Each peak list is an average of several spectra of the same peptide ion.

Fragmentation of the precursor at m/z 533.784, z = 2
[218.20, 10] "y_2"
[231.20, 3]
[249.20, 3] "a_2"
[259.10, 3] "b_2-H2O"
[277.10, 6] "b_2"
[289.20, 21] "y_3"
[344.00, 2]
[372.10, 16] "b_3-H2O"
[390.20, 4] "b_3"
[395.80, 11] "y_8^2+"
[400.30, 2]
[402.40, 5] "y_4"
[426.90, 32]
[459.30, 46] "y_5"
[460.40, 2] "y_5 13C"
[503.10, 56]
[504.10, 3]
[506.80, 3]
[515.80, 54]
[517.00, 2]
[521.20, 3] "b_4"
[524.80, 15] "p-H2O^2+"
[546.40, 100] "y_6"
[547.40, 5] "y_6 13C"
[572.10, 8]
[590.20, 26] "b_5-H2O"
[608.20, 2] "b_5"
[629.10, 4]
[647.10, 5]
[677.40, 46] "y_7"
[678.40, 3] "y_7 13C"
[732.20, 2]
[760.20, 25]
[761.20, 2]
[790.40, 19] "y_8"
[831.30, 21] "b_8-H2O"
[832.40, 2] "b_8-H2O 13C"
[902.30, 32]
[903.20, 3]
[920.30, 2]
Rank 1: EFLMSGLAAK - firm
Mods: none
Molecular formula: C48H79N11O14S
Cleavages seen: 7 of 9
From protein: Vitellogenin-1 (VTG1, P87498)
Residues: 638-647
Taxon: Gallus gallus
Residues the ladder does not order: E1-F2, A9-K10

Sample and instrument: The sample was taken from Gallus gallus. MS2 fragmentation method: CID. Fragment tolerance: 0.5 m/z.